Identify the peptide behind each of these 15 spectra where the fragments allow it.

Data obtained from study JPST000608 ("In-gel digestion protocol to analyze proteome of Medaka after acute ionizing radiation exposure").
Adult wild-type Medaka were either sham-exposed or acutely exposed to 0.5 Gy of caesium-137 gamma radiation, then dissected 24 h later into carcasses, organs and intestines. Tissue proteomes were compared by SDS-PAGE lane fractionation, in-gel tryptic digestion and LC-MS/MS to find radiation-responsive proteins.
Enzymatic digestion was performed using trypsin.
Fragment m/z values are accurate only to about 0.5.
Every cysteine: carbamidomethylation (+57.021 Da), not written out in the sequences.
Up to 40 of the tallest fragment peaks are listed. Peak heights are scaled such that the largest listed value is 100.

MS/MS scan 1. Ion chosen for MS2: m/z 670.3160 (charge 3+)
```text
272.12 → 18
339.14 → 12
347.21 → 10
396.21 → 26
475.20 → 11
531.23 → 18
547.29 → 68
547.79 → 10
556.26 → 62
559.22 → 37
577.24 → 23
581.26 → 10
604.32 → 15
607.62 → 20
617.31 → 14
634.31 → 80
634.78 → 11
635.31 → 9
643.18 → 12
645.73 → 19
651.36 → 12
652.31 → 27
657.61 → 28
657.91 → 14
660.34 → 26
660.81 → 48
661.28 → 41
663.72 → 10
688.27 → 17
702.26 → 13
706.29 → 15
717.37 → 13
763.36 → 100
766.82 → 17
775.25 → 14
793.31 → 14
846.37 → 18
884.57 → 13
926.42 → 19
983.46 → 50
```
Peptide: AGTQAGATNGM(+15.99)ALELEQGDR selected as M+3
Reliability: 0.70
Alternatives: AGTQAGATN(+0.98)GM(+15.99)ALELEQGDR selected as M+2 - 0.20
The extra dalton could be deamidation or an isotope peak.
Peak identities for the leading candidate: 272.12 y2-H2O, 347.21 y3, 475.20 y4, 604.32 y5, 645.73 b14^2+, 702.26 b15^2+, 717.37 y6, 766.82 b16^2+, 846.37 y7

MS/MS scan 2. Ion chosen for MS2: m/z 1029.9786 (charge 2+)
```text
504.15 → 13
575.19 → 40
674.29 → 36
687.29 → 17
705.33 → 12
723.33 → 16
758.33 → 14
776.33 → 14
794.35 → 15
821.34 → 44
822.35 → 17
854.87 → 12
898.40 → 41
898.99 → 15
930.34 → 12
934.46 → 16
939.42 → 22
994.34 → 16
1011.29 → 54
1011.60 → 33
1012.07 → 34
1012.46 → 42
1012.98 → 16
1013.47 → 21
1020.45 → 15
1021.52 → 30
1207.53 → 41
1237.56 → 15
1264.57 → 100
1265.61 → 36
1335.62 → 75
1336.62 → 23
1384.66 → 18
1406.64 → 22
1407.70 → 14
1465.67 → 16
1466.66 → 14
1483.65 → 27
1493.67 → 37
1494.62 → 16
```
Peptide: YVSSGASAAGGESLFVANHAY selected as M+1
Reliability: 0.99
Monoisotopic mass: 2056.9490 Da
Stretches of unproven order: Y1-V2, S4-A6, G11-E12, N18-Y21
Peak identities: 504.15 y4, 575.19 y5, 674.29 y6, 705.33 b8-H2O, 723.33 b8, 776.33 b9-H2O, 794.35 b9, 821.34 y7, 822.35 y7 isotope, 854.87 y18^2+, 898.40 y19^2+, 934.46 y8, 1020.45 precursor-H2O^2+, 1021.52 y9, 1207.53 y11, 1237.56 b14, 1264.57 y12, 1265.61 y12 isotope, 1335.62 y13, 1336.62 y13 isotope, 1384.66 b15, 1406.64 y14, 1407.70 y14 isotope, 1465.67 b16-H2O, 1466.66 b16-H2O isotope, 1483.65 b16, 1493.67 y15, 1494.62 y15 isotope

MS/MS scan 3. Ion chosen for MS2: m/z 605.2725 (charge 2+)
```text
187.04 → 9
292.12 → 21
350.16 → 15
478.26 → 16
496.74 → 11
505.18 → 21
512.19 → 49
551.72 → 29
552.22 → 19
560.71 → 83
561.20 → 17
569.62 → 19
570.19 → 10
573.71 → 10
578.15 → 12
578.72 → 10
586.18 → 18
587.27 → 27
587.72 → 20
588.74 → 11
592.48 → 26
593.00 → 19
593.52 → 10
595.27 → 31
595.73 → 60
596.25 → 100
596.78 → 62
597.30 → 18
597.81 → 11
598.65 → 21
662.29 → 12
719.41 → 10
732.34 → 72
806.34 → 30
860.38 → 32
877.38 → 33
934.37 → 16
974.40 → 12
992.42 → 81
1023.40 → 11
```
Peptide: GEYKPSGSADQA
Reliability: 0.99
Monoisotopic mass: 1208.5309 Da
Stretches of unproven order: G1-E2, P5-S6
Peak identities: 187.04 b2, 350.16 b3, 478.26 b4, 496.74 b10^2+, 512.19 y10^2+, 560.71 b11^2+, 596.25 precursor-H2O^2+, 662.29 b6, 719.41 b7, 732.34 y8, 806.34 b8, 860.38 y9, 877.38 b9, 974.40 b10-H2O, 992.42 b10, 1023.40 y10

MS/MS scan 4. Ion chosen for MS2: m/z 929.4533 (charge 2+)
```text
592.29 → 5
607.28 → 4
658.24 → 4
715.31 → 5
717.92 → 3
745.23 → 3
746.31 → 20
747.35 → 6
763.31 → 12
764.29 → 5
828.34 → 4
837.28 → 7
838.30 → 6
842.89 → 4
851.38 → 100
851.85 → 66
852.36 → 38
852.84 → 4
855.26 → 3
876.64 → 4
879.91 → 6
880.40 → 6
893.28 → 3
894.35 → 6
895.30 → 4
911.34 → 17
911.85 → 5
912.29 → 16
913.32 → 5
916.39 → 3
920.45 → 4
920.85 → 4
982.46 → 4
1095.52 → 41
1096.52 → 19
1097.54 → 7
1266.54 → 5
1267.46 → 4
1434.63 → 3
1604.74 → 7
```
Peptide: VGPP(+15.99)GPAGNP(+15.99)GPP(+15.99)GPTGQAGK
Reliability: 0.70
Peak identities: 592.29 b7, 658.24 y7, 715.31 y8, 717.92 y16^2+, 745.23 b9-H2O, 746.31 b9-NH3, 747.35 b9-NH3 isotope, 763.31 b9, 764.29 b9 isotope, 828.34 y9, 851.38 y19^2+, 879.91 y20^2+, 916.39 b11-NH3, 920.45 precursor-H2O^2+, 982.46 y11, 1095.52 y12, 1096.52 y12 isotope, 1266.54 y14, 1267.46 y14 isotope, 1434.63 y16, 1604.74 y18

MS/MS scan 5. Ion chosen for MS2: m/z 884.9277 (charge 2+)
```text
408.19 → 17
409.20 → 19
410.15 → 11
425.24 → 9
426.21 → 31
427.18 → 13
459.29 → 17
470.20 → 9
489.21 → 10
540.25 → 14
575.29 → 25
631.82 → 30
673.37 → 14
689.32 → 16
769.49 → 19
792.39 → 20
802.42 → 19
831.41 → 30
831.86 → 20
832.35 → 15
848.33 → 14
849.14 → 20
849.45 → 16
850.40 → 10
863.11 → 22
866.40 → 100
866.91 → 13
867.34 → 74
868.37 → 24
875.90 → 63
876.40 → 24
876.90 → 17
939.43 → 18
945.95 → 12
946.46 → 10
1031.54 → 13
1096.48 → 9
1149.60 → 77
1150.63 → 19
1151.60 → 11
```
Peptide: EFDDLPLHEQAEAVR
Reliability: 0.90
Monoisotopic mass: 1767.8428 Da
Stretches of unproven order: E1-D4, P6-L7, Q10-R15
Peak identities: 470.20 y8^2+, 489.21 b4-H2O, 575.29 y10^2+, 631.82 y11^2+, 673.37 y6, 689.32 a6 or y12^2+, 802.42 y7, 875.90 precursor-H2O^2+, 939.43 y8, 1096.48 b9, 1149.60 y10, 1150.63 y10 isotope

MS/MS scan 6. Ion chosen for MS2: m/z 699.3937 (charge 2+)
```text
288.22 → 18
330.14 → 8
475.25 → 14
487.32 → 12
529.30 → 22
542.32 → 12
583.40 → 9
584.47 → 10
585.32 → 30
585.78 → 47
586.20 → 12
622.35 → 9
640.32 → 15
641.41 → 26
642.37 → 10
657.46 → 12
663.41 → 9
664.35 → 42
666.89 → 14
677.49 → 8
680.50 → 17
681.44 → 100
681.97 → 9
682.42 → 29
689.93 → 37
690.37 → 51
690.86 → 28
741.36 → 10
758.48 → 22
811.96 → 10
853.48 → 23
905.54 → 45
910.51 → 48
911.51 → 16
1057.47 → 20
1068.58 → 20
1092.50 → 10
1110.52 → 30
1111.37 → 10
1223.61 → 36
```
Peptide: LLLM(+15.99)GPLTGYFR selected as M+1
Reliability: 0.90
Monoisotopic mass: 1395.7584 Da
Stretches of unproven order: L7-T8, G9-R12
Peak identities: 487.32 b4, 529.30 y9^2+, 542.32 y4, 585.78 y10^2+, 641.41 b6, 642.37 b6 isotope, 690.37 precursor-H2O^2+, 853.48 y7, 910.51 y8, 911.51 y8 isotope, 1057.47 y9

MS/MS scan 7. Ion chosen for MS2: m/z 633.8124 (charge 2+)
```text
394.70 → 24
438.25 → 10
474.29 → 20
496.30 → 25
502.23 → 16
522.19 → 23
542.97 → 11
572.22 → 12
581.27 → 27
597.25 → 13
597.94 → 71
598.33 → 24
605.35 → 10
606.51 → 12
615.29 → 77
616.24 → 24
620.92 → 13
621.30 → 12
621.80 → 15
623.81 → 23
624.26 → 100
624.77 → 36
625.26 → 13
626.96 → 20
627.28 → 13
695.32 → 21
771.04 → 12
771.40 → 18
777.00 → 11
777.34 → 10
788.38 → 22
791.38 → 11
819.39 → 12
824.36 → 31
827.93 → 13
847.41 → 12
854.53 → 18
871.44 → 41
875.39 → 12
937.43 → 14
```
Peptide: LSEIEAQN(+0.98)SFK
Reliability: 0.90
Monoisotopic mass: 1265.6139 Da
Stretches of unproven order: L1-E3, N8-K11
Peak identities: 496.30 y4, 572.22 b5, 624.26 y5, 624.77 precursor-H2O^2+, 695.32 y6, 771.40 b7, 824.36 y7, 937.43 y8

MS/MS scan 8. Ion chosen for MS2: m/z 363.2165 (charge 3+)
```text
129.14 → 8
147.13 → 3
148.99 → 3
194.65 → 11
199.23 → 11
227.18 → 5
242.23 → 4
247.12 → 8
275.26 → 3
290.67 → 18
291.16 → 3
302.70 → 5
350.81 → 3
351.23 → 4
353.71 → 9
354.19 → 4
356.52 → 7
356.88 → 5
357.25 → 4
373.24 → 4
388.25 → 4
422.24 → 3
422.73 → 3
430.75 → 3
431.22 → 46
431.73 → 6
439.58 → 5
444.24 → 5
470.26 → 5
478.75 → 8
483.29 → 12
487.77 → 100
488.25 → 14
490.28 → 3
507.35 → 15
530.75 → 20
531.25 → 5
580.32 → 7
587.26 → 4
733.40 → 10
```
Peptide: AKPPLPPPNR selected as M+1
Reliability: 0.75
Alternatives: EKTEVLLQK - 0.10
Another sequence also explains some of the peaks.
Peak identities for the leading candidate: 290.67 y5^2+, 302.70 b6^2+, 351.23 b7^2+, 444.24 y8^2+, 483.29 y4, 507.35 b5, 580.32 y5

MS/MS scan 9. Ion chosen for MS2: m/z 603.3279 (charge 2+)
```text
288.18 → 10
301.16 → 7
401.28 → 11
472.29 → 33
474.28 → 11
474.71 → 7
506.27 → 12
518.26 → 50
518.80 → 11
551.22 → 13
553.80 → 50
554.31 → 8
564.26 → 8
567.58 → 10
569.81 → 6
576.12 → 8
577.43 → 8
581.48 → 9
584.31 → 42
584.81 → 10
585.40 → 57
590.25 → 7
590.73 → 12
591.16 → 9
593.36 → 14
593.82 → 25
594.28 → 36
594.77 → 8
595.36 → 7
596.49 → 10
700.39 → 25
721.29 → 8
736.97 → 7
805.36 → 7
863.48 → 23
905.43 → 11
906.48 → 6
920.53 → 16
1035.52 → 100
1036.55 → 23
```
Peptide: VAN(+0.98)GYDIALLR
Reliability: 0.99
Monoisotopic mass: 1204.6452 Da
Stretches of unproven order: L10-R11
Peak identities: 288.18 y2, 401.28 y3, 472.29 y4, 506.27 b5, 518.26 y9^2+, 553.80 y10^2+, 585.40 y5, 594.28 precursor-H2O^2+, 700.39 y6, 805.36 b8, 863.48 y7, 920.53 y8, 1035.52 y9, 1036.55 y9 isotope

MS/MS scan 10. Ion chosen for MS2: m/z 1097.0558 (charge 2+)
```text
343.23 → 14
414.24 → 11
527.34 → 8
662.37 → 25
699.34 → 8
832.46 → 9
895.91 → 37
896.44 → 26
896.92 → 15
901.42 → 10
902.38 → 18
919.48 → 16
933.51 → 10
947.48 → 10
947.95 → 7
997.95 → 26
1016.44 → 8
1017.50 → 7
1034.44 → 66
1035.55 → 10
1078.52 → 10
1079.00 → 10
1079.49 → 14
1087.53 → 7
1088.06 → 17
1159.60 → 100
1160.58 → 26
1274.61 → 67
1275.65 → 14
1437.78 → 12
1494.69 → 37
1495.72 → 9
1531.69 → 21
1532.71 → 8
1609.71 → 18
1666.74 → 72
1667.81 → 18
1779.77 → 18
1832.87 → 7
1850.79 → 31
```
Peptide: VVTNIGN(+0.98)GYDPETGIFTAPVK
Reliability: 0.99
Monoisotopic mass: 2192.1001 Da
Stretches of unproven order: N4-I5, P11-E12, G14-I15, F16-A18, P19-K21
Peak identities: 343.23 y3, 414.24 y4 or b4, 527.34 b5, 662.37 y6, 699.34 b7, 832.46 y8, 901.42 b9-H2O, 902.38 b9-NH3, 919.48 b9, 933.51 y9, 947.48 y18^2+, 997.95 y19^2+, 1016.44 b10-H2O, 1034.44 b10, 1035.55 b10 isotope, 1088.06 precursor-H2O^2+, 1159.60 y11, 1160.58 y11 isotope, 1274.61 y12, 1275.65 y12 isotope, 1437.78 y13, 1494.69 y14, 1495.72 y14 isotope, 1531.69 b15, 1532.71 b15 isotope, 1609.71 y15, 1666.74 y16, 1667.81 y16 isotope, 1779.77 b17 or y17, 1832.87 b18-H2O, 1850.79 b18

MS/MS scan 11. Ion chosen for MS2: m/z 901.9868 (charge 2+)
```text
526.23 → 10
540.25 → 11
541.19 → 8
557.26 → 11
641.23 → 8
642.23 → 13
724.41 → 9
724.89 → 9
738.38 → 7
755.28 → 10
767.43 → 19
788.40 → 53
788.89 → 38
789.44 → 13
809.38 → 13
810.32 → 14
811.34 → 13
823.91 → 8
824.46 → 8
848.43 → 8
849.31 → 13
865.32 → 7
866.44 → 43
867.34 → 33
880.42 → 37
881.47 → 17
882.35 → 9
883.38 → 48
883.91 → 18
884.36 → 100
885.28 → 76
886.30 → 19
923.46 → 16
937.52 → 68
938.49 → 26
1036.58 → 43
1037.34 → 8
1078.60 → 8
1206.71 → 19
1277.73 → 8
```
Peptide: VGAP(+15.99)GQAGIVGPP(+15.99)GLAGPAGK
Reliability: 0.35
Peak identities: 526.23 b6, 767.43 b9, 788.40 y18^2+, 823.91 y19^2+, 848.43 b10-H2O, 866.44 b10, 880.42 y10, 881.47 y10 isotope, 923.46 b11, 937.52 y11, 938.49 y11 isotope, 1036.58 y12, 1206.71 y14, 1277.73 y15

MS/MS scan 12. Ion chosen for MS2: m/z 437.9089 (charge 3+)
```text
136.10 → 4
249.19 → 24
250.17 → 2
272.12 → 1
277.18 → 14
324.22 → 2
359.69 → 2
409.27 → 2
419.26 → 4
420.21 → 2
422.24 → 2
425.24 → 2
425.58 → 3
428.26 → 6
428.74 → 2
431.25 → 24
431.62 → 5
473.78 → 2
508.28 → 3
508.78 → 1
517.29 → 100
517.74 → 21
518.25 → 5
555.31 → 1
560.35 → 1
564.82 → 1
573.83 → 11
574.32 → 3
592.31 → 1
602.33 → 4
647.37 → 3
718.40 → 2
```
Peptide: YLSEVASGDIKK selected as M+2
Reliability: 0.90
Monoisotopic mass: 1308.6925 Da
Stretches of unproven order: Y1-L2, S3-E4, V5-A6, S7-K12
Peak identities: 249.19 a2, 277.18 b2, 409.27 y8^2+, 431.25 precursor-H2O^3+, 508.28 y10-H2O^2+, 517.29 y10^2+, 647.37 y6

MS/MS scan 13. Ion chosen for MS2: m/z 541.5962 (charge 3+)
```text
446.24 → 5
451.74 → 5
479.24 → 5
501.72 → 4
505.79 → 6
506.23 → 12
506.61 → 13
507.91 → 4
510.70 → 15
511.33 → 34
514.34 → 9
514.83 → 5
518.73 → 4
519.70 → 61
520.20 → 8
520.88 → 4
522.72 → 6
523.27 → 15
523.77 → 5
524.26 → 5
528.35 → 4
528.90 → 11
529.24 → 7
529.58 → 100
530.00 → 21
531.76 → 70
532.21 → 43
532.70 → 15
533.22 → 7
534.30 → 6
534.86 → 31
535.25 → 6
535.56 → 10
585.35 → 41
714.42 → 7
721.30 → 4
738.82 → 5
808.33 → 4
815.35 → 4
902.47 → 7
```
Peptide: RN(+0.98)GQTYSTEPNNLK
Reliability: 0.75
Alternatives: RNGQ(+0.98)TYSTEPNNLK - 0.05
Positional isomers that this scan does not fully resolve.
Peak identities for the leading candidate: 451.74 y8^2+, 510.70 b9-H2O^2+, 519.70 b9^2+, 535.56 precursor-H2O^3+, 585.35 y5, 714.42 y6, 721.30 b6, 738.82 b13^2+, 808.33 b7, 815.35 y7, 902.47 y8

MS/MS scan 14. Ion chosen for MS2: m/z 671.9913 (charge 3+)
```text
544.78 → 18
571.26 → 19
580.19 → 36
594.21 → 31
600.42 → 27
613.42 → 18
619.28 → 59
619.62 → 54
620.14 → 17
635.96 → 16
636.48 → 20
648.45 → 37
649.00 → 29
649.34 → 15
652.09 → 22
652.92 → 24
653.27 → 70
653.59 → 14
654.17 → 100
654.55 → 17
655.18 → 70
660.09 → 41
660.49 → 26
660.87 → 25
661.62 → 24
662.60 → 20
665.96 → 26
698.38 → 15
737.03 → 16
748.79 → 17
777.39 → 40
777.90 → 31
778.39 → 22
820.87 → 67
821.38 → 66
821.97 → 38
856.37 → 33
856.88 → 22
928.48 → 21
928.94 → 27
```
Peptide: ASGSASGTVHASSRPGATGGGGGK
Reliability: 0.90
Monoisotopic mass: 2012.9624 Da
Stretches of unproven order: A1-S2, G3-S4, G7-T8, H10-A11, S12-K24
Peak identities: 544.78 y13^2+, 619.28 b8, 649.00 y15^2+, 698.38 y16^2+, 777.39 y18^2+, 821.38 y19^2+, 856.37 y20^2+, 928.94 y22^2+

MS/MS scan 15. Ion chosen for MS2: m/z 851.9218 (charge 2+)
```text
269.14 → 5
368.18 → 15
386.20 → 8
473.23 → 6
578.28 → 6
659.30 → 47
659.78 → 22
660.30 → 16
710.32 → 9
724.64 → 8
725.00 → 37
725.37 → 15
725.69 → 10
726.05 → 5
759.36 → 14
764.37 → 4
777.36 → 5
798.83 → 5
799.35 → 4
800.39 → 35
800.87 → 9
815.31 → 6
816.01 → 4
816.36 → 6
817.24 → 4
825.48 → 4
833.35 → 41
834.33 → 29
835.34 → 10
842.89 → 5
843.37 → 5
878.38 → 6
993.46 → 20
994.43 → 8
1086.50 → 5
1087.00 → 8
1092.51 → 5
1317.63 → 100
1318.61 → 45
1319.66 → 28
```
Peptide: GQTVPQVN(+0.98)NSVSALCK
Reliability: 0.85
Monoisotopic mass: 1701.8356 Da
Stretches of unproven order: G1-Q2, T3-V4, P5-Q6, S10-V11, S12-K16
Peak identities: 269.14 b3-H2O, 368.18 b4-H2O, 386.20 b4, 473.23 y4-H2O, 578.28 y5, 659.30 y12^2+, 710.32 b7, 759.36 y14^2+, 764.37 y7, 825.48 b8, 842.89 precursor-H2O^2+, 878.38 y8, 993.46 y9, 994.43 y9 isotope, 1092.51 y10, 1317.63 y12, 1318.61 y12 isotope